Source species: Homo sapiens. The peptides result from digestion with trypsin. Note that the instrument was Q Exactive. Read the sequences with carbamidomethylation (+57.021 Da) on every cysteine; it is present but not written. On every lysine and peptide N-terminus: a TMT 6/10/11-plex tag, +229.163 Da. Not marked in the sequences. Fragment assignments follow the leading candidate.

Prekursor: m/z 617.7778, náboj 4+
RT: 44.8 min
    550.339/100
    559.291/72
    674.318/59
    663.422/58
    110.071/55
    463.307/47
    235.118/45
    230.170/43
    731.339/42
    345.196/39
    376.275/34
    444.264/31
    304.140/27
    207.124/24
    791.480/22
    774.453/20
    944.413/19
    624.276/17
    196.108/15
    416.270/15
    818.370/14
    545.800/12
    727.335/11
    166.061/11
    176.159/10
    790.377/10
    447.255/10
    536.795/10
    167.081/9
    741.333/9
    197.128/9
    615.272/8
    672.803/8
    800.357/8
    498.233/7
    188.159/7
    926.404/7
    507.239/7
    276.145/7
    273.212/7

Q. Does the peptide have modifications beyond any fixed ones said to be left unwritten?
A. Yes, namely phosphorylation on S8 and phosphorylation on S11.

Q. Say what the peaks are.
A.
mz,ion
110.071,immonium H
207.124,int(PH-CO)
230.170,cleaved tag
235.118,int(PH)
345.196,b1
376.275,y1
416.270,a2
444.264,b2
463.307,y2
550.339,y3
559.291,b3
663.422,y4
674.318,b4
731.339,b5
774.453,y5-NH3
790.377,a6
791.480,y5
800.357,b6-H2O
818.370,b6
944.413,b8-H3PO4

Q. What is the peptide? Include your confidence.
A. DVDDGSGS[+79.9663]PHS[+79.9663]PHQLSSK, secure, 98%

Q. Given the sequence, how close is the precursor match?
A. The deviation from the calculated m/z of 617.7779 is -0.1 ppm.

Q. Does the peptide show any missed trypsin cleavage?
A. Count: 0.

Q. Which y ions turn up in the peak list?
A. y1, y2, y3, y4 and y5.

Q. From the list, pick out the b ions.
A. b1, b2, b3, b4, b5 and b6.